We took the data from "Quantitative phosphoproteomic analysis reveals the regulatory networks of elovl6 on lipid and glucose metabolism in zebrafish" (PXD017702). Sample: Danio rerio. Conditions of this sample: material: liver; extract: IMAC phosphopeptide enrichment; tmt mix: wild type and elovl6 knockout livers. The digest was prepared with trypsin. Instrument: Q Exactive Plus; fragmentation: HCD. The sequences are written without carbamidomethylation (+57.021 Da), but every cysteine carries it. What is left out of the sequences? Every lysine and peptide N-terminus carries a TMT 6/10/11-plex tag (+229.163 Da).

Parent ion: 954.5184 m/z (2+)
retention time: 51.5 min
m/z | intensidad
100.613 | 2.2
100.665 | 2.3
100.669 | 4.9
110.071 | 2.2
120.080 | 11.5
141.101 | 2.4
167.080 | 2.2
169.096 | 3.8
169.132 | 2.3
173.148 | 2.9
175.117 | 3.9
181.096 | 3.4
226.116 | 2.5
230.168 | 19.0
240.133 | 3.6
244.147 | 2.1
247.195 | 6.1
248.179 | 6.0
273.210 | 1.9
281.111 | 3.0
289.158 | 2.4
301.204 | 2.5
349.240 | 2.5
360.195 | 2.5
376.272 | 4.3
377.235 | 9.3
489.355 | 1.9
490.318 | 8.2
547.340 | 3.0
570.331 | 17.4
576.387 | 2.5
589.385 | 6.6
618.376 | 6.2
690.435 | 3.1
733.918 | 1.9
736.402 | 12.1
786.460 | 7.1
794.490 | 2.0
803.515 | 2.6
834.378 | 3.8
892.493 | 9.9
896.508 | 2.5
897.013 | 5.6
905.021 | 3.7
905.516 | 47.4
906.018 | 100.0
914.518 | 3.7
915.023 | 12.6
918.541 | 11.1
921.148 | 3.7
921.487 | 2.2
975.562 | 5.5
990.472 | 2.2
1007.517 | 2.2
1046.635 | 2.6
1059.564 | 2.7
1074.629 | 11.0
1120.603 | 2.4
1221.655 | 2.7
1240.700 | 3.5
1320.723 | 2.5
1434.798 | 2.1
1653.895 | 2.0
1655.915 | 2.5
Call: FIVTLDGVPS[+79.9663]PLANR
Conf.: high
Elemental formula: C81[13C]4H140N20[15N]O26P
Calculated mass: 1907.0121 Da
Mass error: +5.3 ppm
Explained intensity: 71%
Backbone bonds with an ion: 12 of 14
Protein match: Zinc finger CCCH domain-containing protein 14 (zc3h14, Q5TYQ8)
Taxon: Danio rerio
Neutral mass: 1907.022 Da
Stretches of unproven order: P9-S10, P11-L12
Assignments: y1+ (175.12); y2+ (289.16); y3+ (360.20); y5+ (570.33); y7+ (834.38); y9+ (990.47); b1+ (377.24); b2+ (490.32); b3+ (589.39); b4+ (690.44); b5+ (803.52); b6+ (918.54); b7+ (975.56); b8+ (1074.63); y7-H3PO4+ (736.40); y9-H3PO4+ (892.49); y10-H3PO4+ (1007.52); y11-H3PO4+ (1120.60); y12-H3PO4+ (1221.66); y13-H3PO4+ (1320.72); b10-H3PO4+ (1240.70); a1+ (349.24); a8+ (1046.64); prec-H3PO4++ (905.52); imm F (120.08); intact tag (230.17); prec-H3PO4++ isotope (906.02)